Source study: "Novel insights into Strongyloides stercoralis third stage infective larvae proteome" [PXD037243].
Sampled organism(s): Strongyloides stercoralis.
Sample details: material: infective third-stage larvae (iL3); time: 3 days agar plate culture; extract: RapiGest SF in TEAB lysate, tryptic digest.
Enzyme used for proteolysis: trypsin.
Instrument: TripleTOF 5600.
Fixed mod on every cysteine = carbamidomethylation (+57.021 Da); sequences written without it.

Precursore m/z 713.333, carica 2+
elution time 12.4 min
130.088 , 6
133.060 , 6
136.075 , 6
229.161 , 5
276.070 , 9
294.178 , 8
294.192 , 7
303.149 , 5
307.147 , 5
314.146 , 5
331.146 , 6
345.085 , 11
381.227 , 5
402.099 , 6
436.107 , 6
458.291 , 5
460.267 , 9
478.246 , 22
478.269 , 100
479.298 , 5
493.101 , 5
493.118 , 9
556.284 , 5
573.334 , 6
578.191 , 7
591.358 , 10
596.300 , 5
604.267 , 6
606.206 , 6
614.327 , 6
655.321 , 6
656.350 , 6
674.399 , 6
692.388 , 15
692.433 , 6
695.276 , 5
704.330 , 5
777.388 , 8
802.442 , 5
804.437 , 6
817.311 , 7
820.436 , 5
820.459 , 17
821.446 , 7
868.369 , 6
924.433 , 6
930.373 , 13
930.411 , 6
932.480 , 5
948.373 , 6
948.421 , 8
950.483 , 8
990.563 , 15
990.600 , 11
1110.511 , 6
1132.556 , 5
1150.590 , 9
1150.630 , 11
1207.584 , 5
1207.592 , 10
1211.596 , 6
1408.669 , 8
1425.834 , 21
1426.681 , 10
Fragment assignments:
478.269  y4
820.459  y7
692.388  y6
990.563  y9
930.373  b8-18
591.358  y5
276.070  b2
1150.590  y10
493.118  b4
294.178  y2
817.311  b7-18
130.088  y1-17
948.373  b8
331.146  internal CGI
606.206  b5
573.334  y5-18
674.399  y6-18
704.330  parent-18^2
802.442  y7-18
First choice: DCCGIQTIPSFK
Est. probability: 0.99
Runners-up: none close
Cleavages seen: 8 of 11
Precursor neutral mass: 1424.651 Da